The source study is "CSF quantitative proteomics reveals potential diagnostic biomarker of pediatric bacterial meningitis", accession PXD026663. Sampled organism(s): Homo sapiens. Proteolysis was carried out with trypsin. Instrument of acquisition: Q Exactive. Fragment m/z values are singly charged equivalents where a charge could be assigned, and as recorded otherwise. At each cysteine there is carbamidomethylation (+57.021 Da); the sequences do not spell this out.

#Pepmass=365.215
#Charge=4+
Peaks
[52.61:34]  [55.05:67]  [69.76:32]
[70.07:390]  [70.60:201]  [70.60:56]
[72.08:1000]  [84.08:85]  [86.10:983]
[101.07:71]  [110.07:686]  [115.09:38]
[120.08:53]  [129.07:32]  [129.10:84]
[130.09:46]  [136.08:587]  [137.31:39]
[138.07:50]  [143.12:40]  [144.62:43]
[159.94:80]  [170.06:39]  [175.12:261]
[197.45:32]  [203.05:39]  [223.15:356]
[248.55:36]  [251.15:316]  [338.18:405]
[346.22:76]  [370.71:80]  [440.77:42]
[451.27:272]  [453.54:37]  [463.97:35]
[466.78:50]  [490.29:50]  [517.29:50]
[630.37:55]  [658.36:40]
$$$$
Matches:
* HLLYGRPAVLYR, 90%
Modifications: none
From protein: Autotaxin (ENPP2, Q13822)
Measured neutral mass: 1456.831 Da
Residues whose order the peaks leave open: H1-L2, L3-R6, P7-V9
Peak identities:
70.07  Imm-P
72.08  Imm-V
86.10  Imm-L/I
110.07  Imm-H
136.08  Imm-Y
175.12  y1
223.15  a2
251.15  b2
338.18  y2
346.22  b3-H2O
370.71  b6 2+
451.27  y3